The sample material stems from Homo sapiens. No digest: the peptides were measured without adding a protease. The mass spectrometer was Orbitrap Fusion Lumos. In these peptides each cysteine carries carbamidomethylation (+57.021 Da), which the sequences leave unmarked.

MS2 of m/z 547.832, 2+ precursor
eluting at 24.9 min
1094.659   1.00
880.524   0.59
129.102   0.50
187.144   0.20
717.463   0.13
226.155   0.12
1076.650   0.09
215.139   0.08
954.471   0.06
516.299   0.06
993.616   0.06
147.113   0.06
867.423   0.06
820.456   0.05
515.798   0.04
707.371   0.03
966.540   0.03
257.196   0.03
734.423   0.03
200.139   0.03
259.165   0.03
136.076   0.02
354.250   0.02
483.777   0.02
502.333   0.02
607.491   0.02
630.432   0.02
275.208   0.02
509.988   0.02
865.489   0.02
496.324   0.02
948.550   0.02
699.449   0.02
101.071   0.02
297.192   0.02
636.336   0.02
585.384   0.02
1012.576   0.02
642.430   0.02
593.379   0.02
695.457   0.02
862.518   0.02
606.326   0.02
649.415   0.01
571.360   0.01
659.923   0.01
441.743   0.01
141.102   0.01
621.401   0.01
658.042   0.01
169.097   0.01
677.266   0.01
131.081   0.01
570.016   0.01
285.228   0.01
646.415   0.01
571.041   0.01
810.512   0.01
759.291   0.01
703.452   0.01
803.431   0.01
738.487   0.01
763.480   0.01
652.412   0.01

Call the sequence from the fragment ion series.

For precursor m/z 547.832 and charge 2+: neutral mass 1093.649 Da.

y ions, from the C-terminus, starting at water plus a proton (19.018):
y1 147.113: +128.095 = K
y2 275.208: +128.095 = K
y4 502.333: +227.125 = possibly A + R, or L/I + N, or Q + V
y5 630.432: +128.099 = K
y6 717.463: +87.031 = S
y7 880.524: +163.061 = Y
y8 993.616: +113.092 = L/I
Mass difference, last y ion to MH+: 101.04 = T

For the b series, read from the N-terminus and start from a proton (1.007):
b2 215.139: +214.132 = possibly L/I + T
b ion 707.371: +492.232 = a gap, not read here
b ion 820.456: +113.085 = L/I
b ion 948.550: +128.094 = K
From the last b ion to the whole peptide (MH+, less water): 128.10 = K

The complement of y 502.333 lies 114.04 from b 707.371: N

TLYSKNIKK is the matched peptide, and its calculated mass is 1093.650 Da. The mass differences alone cannot distinguish L from I.

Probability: 0.99
Peaks accounted for: y1-H2O+ (129.102) | imm(Y) (136.076) | y1+ (147.113) | a2+ (187.144) | b2+ (215.139) | y2-H2O+ (257.196) | y2+ (275.208) | y4+ (502.333) | y5+ (630.432) | y6-H2O+ (699.449) | b6+ (707.371) | y6+ (717.463) | b7-NH3+ (803.431) | b7+ (820.456) | y7-H2O+ (862.518) | y7+ (880.524) | b8+ (948.550) | y8+ (993.616) | precursor+ (1094.659)